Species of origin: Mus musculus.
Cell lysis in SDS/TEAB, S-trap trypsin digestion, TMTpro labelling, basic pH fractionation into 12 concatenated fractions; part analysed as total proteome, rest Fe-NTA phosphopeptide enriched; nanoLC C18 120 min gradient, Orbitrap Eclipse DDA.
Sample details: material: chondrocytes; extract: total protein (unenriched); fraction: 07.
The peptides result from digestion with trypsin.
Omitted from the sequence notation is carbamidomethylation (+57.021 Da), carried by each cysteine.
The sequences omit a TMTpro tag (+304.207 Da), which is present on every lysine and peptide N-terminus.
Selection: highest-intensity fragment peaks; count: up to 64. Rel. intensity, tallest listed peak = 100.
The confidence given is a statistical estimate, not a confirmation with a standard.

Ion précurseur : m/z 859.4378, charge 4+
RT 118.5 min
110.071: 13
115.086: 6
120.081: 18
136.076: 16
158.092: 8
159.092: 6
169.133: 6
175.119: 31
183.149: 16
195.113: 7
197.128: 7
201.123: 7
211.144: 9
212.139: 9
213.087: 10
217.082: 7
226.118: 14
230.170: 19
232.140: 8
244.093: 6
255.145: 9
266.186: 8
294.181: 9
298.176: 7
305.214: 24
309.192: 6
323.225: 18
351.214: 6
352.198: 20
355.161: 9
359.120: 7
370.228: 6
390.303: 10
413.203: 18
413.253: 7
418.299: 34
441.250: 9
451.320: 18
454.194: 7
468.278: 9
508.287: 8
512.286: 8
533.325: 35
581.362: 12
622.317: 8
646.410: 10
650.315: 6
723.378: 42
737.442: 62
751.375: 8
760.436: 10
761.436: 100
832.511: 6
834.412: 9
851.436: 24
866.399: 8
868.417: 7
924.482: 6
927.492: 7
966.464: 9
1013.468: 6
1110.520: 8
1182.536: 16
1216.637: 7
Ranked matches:
1. LDLDVPDSGPPVFAPLSDISEDQPQEPPR, probability 0.90
Mods: only the fixed ones
Chemical formula: C146[13C]7H237N35[15N]2O52
Calculated mass: 3433.7214 Da
Error: +0.2 ppm
Bond coverage: 10 of 28
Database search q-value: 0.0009
Protein's organism: Mus musculus
Precursor neutral mass: 3433.722 Da
Residues whose order the peaks leave open: V5-G9, P10-I19, S20-E21, P24-P28
Fragment ions: 120.081 (immonium F), 158.092 (y1-NH3), 169.133 (int. VP-CO), 175.119 (y1), 183.149 (int. PL-CO), 195.113 (int. PP), 197.128 (int. VP), 201.123 (int. LS), 211.144 (int. PL), 213.087 (int. PD), 217.082 (int. SE), 226.118 (int. QP), 244.093 (int. DQ), 255.145 (y2-NH3), 294.181 (int. PPV), 298.176 (int. PLS), 305.214 (tag ion), 351.214 (y3-H2O), 352.198 (y3-NH3), 355.161 (int. PQE), 390.303 (a1), 413.203 (int. PLSD), 418.299 (b1), 441.250 (int. PPVF), 454.194 (int. PDSGP), 512.286 (int. PPVFA), 533.325 (b2), 646.410 (b3), 723.378 (y6), 761.436 (b4), 834.412 (y7-NH3), 851.436 (y7), 966.464 (y8), 1182.536 (y10), 1216.637 (b9)